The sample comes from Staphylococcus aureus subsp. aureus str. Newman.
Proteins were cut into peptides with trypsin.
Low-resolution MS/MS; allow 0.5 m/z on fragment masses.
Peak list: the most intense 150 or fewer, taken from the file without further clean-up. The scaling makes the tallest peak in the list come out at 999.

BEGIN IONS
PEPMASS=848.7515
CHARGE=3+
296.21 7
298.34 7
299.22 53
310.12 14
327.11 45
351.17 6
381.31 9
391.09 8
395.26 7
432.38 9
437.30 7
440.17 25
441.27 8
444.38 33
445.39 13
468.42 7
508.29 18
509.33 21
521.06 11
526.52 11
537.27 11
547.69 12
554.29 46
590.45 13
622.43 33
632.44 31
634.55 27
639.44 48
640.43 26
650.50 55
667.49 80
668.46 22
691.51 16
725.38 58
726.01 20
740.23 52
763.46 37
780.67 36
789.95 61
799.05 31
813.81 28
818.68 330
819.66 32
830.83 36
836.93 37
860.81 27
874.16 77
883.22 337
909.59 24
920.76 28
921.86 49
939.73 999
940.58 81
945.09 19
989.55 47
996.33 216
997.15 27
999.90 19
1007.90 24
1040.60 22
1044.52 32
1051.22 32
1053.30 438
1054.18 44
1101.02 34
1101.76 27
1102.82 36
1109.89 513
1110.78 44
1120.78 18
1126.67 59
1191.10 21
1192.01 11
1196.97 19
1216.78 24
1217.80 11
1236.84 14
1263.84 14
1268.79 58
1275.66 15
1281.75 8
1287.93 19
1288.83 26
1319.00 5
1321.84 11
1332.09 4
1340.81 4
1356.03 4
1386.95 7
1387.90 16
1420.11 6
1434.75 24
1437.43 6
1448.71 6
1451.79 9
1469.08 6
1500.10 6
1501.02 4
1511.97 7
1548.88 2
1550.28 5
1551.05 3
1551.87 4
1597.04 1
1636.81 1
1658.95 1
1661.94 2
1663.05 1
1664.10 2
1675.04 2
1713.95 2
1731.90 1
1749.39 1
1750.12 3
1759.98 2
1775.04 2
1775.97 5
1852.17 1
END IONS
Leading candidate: YYLNIIEGEWHPQDLNDSPLK, 99%
Theoretical neutral mass: 2543.2333 Da; Error: -0.2 ppm; Explained intensity: 70%; Bonds covered: 10 of 20; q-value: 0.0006; Protein: Uncharacterized protein (NWMN_1848, A0A0H3KHK4); Residues: 20-40
Peak labels: a(2) = 299.22; b(2) = 327.11; b(3) = 440.17; b(3) isotope = 441.27; y(4) = 444.38; y(4) isotope = 445.39; b(4) = 554.29; a(5) = 639.44; b(5)-NH3 = 650.50; b(5) = 667.49; b(5) isotope = 668.46; y(12)++ = 725.38; y(19)+++ = 740.23; b(6)-NH3 = 763.46; b(6) = 780.67; y(13)++ = 789.95; y(14)++ = 818.68; y(15)++ = 883.22; b(7) = 909.59; y(16)++ = 939.73; y(17)++ = 996.33; b(17)++ = 1051.22; y(18)++ = 1053.30; y(19)++ = 1109.89; y(10) = 1126.67